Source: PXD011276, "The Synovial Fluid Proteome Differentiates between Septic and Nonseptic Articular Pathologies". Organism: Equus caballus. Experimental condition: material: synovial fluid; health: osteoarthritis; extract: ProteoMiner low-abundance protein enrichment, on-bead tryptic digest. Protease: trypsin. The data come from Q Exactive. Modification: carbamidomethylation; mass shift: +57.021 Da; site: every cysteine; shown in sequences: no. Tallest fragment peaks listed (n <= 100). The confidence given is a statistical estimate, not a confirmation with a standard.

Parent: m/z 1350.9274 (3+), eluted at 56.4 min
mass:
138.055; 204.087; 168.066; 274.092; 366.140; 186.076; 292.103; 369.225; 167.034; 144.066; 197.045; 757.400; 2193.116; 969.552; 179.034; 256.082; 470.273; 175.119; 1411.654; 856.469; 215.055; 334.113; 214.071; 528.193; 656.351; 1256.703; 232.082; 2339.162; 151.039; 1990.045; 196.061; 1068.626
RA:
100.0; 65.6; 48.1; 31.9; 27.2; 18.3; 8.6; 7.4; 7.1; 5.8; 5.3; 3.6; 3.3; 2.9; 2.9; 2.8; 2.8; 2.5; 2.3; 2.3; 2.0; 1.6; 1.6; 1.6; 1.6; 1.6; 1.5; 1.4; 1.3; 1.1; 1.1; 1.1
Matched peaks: {"HexNAc fragment oxonium": 138.055, "HexNAc oxonium": 204.087, "HexNAc-2H2O oxonium": 168.066, "NeuAc-H2O oxonium": 274.092, "HexHexNAc oxonium": 366.140, "HexNAc-H2O oxonium": 186.076, "NeuAc oxonium": 292.103, "y3": 369.225, "HexNAc fragment oxonium": 144.066, "y6": 757.400, "Y1": 2193.116, "y8": 969.552, "y4": 470.273, "y1": 175.119, "y7": 856.469, "Hex2HexNAc oxonium": 528.193, "y5": 656.351, "y11": 1256.703, "Y1+Fuc": 2339.162, "Y0": 1990.045, "y9": 1068.626}
Best hit: FIN(+2059.73)ETESTVIVTWTPPR as its M+1 isotope 90%
Intensity explained: 92%
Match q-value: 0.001
Stretches of unproven order: F1-E6, S7-T8